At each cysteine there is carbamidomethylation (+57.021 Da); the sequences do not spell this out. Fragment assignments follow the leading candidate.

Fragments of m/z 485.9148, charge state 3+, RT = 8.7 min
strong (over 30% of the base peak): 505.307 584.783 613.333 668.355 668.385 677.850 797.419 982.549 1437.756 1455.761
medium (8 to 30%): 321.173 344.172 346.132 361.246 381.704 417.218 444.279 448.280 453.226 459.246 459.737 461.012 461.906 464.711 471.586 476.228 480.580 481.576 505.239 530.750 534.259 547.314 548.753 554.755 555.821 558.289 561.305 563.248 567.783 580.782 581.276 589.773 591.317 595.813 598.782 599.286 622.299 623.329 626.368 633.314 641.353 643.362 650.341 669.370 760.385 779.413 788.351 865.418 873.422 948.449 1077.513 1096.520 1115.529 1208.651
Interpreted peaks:
613.333,y11²⁺
677.850,y12²⁺
505.307,y5
982.549,y9
668.355,y6
797.419,y7
1208.651,y11-NH3
555.821,y10²⁺
547.314,y10-NH3²⁺
589.773,b11-H2O²⁺
650.341,y6-H2O
1077.513,b10-H2O
476.228,b8²⁺
779.413,y7-H2O
321.173,b6-H2O²⁺
598.782,b11²⁺
346.132,b3
361.246,y3
448.280,y4
Interpretation: TEDKGKEYGSTIK
Reliability: confident
Formula: C62H102N16O24 | Calculated mass: 1454.7253 Da | Mass error: -1.9 ppm | Bonds covered: 10 of 12 | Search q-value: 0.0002 | Precursor neutral mass: 1454.723 Da

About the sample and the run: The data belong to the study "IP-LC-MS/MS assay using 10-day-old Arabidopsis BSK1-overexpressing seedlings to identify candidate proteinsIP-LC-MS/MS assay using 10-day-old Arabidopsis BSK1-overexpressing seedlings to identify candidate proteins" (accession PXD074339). Sample species: Arabidopsis thaliana. Experimental condition: material: seedlings; time: 10 days; extract: anti-GFP immunoprecipitation. The proteins were cleaved with trypsin. Precursors were fragmented using CID; instrument: timsTOF Pro.